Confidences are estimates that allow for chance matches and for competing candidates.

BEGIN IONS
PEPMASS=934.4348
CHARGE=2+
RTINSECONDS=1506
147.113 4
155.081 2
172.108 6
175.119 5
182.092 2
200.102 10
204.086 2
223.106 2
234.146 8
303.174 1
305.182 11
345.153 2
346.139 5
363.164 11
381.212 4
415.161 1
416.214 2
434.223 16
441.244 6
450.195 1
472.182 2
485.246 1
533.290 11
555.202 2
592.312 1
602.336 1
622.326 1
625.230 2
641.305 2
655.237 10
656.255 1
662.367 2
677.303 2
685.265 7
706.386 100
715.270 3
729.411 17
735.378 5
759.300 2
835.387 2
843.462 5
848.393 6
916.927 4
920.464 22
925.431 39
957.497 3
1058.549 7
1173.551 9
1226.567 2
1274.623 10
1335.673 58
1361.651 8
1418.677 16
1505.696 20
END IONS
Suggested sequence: QAYSGSTDTNNPVVEASK
Certainty: 99%
Modified residues: none; Formula: C77H122N22O32; Calculated mass: 1866.8595 Da; Cleavages seen: 14 of 17; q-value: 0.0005; Protein match: (thale cress) hypothetical protein (At1g16520, A0A178W1A5); Location: 161-178; Taxon: Arabidopsis thaliana; Precursor neutral mass: 1866.855 Da
What each peak is:
- y1+, 147.113
- a2+, 172.108
- b2-H2O+, 182.092
- b2+, 200.102
- y2+, 234.146
- y3+, 305.182
- b3-H2O+, 345.153
- b3-NH3+, 346.139
- b3+, 363.164
- y4-H2O+, 416.214
- y4+, 434.223
- b4+, 450.195
- y5+, 533.290
- y7+, 729.411
- y8+, 843.462
- parent-H2O++, 925.431
- y9+, 957.497
- y10+, 1058.549
- y12+, 1274.623
- y13+, 1361.651
- y14+, 1418.677
- y15+, 1505.696

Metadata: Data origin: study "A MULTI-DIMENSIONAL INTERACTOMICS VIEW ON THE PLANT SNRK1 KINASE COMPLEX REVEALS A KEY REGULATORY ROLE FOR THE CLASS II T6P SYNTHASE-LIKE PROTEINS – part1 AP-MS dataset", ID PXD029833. The origin of the sample is Arabidopsis thaliana. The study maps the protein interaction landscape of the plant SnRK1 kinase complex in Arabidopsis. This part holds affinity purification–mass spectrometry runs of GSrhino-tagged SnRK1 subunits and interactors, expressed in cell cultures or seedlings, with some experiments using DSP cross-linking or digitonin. Digestion protease: trypsin.